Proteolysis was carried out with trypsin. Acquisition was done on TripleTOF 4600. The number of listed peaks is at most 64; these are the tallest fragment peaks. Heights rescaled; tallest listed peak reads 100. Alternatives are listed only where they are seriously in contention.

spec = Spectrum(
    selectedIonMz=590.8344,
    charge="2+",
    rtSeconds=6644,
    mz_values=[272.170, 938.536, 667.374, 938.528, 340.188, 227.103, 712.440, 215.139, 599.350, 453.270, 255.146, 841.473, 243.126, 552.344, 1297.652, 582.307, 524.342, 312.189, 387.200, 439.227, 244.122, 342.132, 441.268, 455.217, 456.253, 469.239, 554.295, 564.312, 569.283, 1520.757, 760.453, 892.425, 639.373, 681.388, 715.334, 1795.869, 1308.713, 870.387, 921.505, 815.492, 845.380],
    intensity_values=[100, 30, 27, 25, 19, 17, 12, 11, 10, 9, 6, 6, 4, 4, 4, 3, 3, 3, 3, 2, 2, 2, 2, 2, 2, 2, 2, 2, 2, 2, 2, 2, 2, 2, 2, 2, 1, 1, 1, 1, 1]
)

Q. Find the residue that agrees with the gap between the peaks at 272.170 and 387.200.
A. The gap is 115.030, which matches aspartate (D), residue mass 115.027.

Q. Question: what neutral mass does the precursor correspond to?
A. 1179.654 Da; that is (m/z − 1.00728) times 2.

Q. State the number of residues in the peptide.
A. 10 residues.

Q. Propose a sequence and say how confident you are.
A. EIPEILVDPR
Conf.: almost certain

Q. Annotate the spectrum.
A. 215.139 a2; 227.103 int PE; 255.146 y2-NH3; 272.170 y2; 312.189 a3; 340.188 b3; 387.200 y3; 441.268 int ILVD; 453.270 int IPEI; 469.239 y4-NH3; 564.312 b5-H2O; 582.307 b5; 599.350 y5; 712.440 y6; 841.473 y7; 921.505 y8-NH3; 938.528 y8

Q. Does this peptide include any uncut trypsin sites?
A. None present.

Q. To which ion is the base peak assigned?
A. The signal at m/z 272.170 is annotated y2: the last 2 residues (PR), charge 1+.

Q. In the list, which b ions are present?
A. b3 and b5.

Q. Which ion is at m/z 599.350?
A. The ion at m/z 599.350 is y5, corresponding to the last 5 residues (LVDPR), charge 1+.